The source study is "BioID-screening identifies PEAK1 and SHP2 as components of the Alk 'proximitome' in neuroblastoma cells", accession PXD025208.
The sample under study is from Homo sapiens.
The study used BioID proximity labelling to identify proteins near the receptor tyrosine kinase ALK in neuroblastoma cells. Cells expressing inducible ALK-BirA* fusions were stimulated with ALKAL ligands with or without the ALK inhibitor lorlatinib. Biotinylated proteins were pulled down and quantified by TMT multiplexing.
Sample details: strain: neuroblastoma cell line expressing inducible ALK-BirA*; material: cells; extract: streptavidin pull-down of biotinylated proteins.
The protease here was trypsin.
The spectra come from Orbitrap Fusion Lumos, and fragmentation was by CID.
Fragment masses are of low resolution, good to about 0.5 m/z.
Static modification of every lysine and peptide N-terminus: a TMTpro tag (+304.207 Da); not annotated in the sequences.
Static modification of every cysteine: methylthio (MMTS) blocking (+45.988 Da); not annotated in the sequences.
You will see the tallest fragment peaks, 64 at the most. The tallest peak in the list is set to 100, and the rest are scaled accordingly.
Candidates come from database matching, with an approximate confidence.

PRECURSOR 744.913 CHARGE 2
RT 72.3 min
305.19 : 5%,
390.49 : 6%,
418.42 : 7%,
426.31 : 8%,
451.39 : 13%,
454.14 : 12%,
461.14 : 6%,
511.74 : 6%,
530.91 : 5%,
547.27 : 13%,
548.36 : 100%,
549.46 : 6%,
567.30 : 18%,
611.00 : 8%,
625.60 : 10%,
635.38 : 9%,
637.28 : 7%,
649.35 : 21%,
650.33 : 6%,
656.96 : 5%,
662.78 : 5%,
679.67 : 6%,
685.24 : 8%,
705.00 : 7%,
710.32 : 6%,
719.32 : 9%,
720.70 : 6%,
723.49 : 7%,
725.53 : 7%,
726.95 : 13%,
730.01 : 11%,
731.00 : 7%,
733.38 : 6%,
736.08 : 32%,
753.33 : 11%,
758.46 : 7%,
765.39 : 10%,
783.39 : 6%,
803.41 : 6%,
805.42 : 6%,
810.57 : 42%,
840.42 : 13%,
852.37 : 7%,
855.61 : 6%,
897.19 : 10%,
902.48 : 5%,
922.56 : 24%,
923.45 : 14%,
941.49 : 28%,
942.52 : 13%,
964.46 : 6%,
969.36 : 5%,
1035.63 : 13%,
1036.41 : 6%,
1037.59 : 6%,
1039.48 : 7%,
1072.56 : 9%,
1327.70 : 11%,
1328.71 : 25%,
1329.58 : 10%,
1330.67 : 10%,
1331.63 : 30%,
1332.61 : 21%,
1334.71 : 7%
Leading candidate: CIWSTPK (99%)
Elemental formula: C55[13C]14H111N11[15N]4O16S2; Monoisotopic mass: 1487.8126 Da; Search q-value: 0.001; From protein: Sp110 nuclear body protein (SP110, Q9HB58); Position in protein: 283-289; Residues whose order the peaks leave open: none
Labelled peaks:
426.31 → a1+
451.39 → y1+
454.14 → b1+
548.36 → y2+
549.46 → y2+ 13C
567.30 → b2+
649.35 → y3+
650.33 → y3+ 13C
725.53 → a3+
736.08 → precursor-H2O++
753.33 → b3+
840.42 → b4+
922.56 → y5+
941.49 → b5+
942.52 → b5+ 13C
1035.63 → y6+